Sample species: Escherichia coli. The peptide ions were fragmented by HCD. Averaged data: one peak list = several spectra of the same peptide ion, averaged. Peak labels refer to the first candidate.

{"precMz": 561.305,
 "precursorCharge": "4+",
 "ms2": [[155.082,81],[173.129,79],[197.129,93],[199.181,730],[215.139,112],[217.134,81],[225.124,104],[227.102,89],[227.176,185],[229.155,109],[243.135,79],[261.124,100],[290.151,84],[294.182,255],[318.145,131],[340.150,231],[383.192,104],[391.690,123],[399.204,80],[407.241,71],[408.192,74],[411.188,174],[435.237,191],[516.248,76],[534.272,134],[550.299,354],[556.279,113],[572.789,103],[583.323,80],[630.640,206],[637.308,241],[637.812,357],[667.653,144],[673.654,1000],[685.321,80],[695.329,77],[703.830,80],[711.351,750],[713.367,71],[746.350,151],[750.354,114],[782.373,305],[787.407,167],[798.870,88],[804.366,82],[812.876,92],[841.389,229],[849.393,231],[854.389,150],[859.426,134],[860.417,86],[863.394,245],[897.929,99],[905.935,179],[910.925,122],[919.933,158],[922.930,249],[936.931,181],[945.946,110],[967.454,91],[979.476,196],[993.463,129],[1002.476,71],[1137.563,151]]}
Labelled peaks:
m/z 173.13: a2
m/z 383.19: b4-NH3
m/z 391.69: y6²⁺
m/z 556.28: y4
m/z 637.81: y11²⁺
m/z 685.32: y5
m/z 782.37: y6
m/z 787.41: y14²⁺
m/z 967.45: y8
m/z 1137.56: y10
Peptide: TVAQRLSVLHGINAPEFFDK (confidence 90%)
Elemental formula: C102H160N28O29 | Share of listed intensity explained: 14% | Order not fixed by the main ion series: T1-L6, S7-L9, G11-I12, N13-A14, F17-K20